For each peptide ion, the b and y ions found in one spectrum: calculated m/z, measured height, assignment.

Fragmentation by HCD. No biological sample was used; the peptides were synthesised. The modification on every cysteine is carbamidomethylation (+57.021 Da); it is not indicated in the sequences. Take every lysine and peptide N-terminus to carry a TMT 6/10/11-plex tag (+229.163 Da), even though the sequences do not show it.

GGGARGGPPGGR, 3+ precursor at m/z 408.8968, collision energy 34
175.119 / 79 "y1"
232.140 / 6 "y2"
242.137 / 37 "y5++"
287.192 / 7 "b1"
289.162 / 14 "y3"
314.690 / 38 "b5++"
344.213 / 7 "b2"
371.712 / 100 "b7++"
386.215 / 81 "y4"
401.235 / 46 "b3"
420.238 / 18 "b8++"
469.749 / 6 "y11++"
472.272 / 40 "b4"
483.267 / 52 "y5"
497.275 / 24 "b10++"
525.786 / 41 "b11++"
540.289 / 27 "y6"
597.310 / 74 "y7"

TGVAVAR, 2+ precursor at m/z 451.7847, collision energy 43
175.119 / 100 "y1"
246.156 / 7 "y2"
331.218 / 7 "b1"
345.224 / 4 "y3"
388.239 / 12 "b2"
416.262 / 8 "y4"
487.308 / 37 "b3"
515.330 / 5 "y5"
558.345 / 78 "b4"
572.352 / 10 "y6"
657.413 / 16 "b5"

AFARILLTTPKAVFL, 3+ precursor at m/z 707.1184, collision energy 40
132.102 / 7 "y1"
279.170 / 41 "y2"
301.207 / 39 "b1"
338.211 / 87 "b4++"
394.753 / 16 "b5++"
448.276 / 33 "b2"
449.276 / 7 "y4"
451.295 / 31 "b6++"
507.837 / 26 "b7++"
519.313 / 36 "b3"
558.361 / 36 "b8++"
608.884 / 40 "b9++"
657.411 / 20 "b10++"
666.429 / 11 "y10++"
788.498 / 13 "b5"
806.534 / 26 "y5"
836.040 / 20 "b11++"
836.540 / 21 "y13++"
871.558 / 21 "b12++"
901.582 / 19 "b6"
903.586 / 100 "y6"
910.074 / 7 "y14++"
1004.634 / 19 "y7"
1014.666 / 11 "b7"
1105.682 / 16 "y8"
1115.714 / 14 "b8"
1216.761 / 27 "b9"
1218.766 / 10 "y9"
1331.850 / 26 "y10"

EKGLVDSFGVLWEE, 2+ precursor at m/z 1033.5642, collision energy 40
148.060 / 1 "y1"
277.103 / 1 "y2"
359.213 / 4 "b1"
463.182 / 1 "y3"
594.355 / 31 "b7++"
667.890 / 23 "b8++"
696.400 / 100 "b9++"
716.471 / 5 "b2"
745.935 / 15 "b10++"
773.492 / 5 "b3"
802.477 / 2 "b11++"
886.576 / 8 "b4"
985.645 / 5 "b5"
1100.672 / 18 "b6"
1187.704 / 6 "b7"
1334.772 / 5 "b8"
1391.793 / 12 "b9"
1490.862 / 3 "b10"

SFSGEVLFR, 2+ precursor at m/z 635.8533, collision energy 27
175.119 / 100 "y1"
317.202 / 33 "b1"
322.187 / 6 "y2"
435.271 / 7 "y3"
464.271 / 15 "b2"
534.340 / 59 "y4"
551.303 / 9 "b3"
720.404 / 7 "y6"
737.367 / 61 "b5"
807.436 / 9 "y7"
836.435 / 38 "b6"
949.519 / 40 "b7"
954.504 / 16 "y8"
1096.588 / 22 "b8"

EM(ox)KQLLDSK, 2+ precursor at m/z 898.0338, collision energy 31
359.213 / 6 "b1"
376.276 / 9 "y1"
463.308 / 100 "y2"
506.248 / 2 "b2"
552.828 / 2 "b5++"
578.335 / 12 "y3"
609.370 / 2 "b6++"
645.413 / 5 "y7++"
666.883 / 16 "b7++"
691.419 / 7 "y4"
718.931 / 10 "y8++"
804.503 / 7 "y5"
863.506 / 3 "b3"
932.561 / 6 "y6"
991.565 / 4 "b4"
1104.649 / 4 "b5"
1217.733 / 6 "b6"
1289.819 / 2 "y7"
1332.760 / 38 "b7"
1419.792 / 3 "b8"
1436.855 / 3 "y8"

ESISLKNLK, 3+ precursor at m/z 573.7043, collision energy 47
359.213 / 78 "b1"
376.276 / 82 "y1"
446.245 / 100 "b2"
480.834 / 6 "y4++"
489.360 / 37 "y2"
558.855 / 14 "b6++"
559.329 / 44 "b3"
580.892 / 14 "y6++"
603.403 / 51 "y3"
615.877 / 18 "b7++"
646.361 / 73 "b4"
672.419 / 10 "b8++"
680.950 / 9 "y8++"
759.445 / 22 "b5"
1160.777 / 7 "y6"

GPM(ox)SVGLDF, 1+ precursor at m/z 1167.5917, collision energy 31
287.192 / 47 "b1"
384.244 / 16 "b2"
531.280 / 25 "b3"
550.287 / 6 "y5"
618.312 / 62 "b4"
717.380 / 78 "b5"
774.402 / 44 "b6"
881.407 / 19 "y8"
887.486 / 47 "b7"
1002.513 / 100 "b8"

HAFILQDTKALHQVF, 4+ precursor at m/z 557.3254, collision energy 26
166.086 / 13 "y1"
184.118 / 2 "b1++"
219.637 / 8 "b2++"
265.155 / 5 "y2"
293.171 / 59 "b3++"
349.713 / 76 "b4++"
367.229 / 14 "b1"
393.213 / 5 "y3"
406.255 / 22 "b5++"
438.266 / 35 "b2"
470.284 / 15 "b6++"
472.600 / 5 "y10+++"
504.969 / 7 "b9+++"
510.294 / 17 "y11+++"
527.798 / 8 "b7++"
528.648 / 6 "b10+++"
530.272 / 10 "y4"
536.329 / 5 "y7++"
547.989 / 5 "y12+++"
566.343 / 2 "b11+++"
585.335 / 100 "b3"
586.853 / 15 "y8++"
597.012 / 1 "y13+++"
612.029 / 12 "b12+++"
643.356 / 2 "y5"
644.367 / 51 "y9++"
654.716 / 8 "b13+++"
687.739 / 8 "b14+++"
698.419 / 65 "b4"
708.396 / 73 "y10++"
714.393 / 4 "y6"
764.938 / 74 "y11++"
792.469 / 2 "b10++"
811.503 / 13 "b5"
821.480 / 16 "y12++"
849.011 / 5 "b11++"
895.014 / 1 "y13++"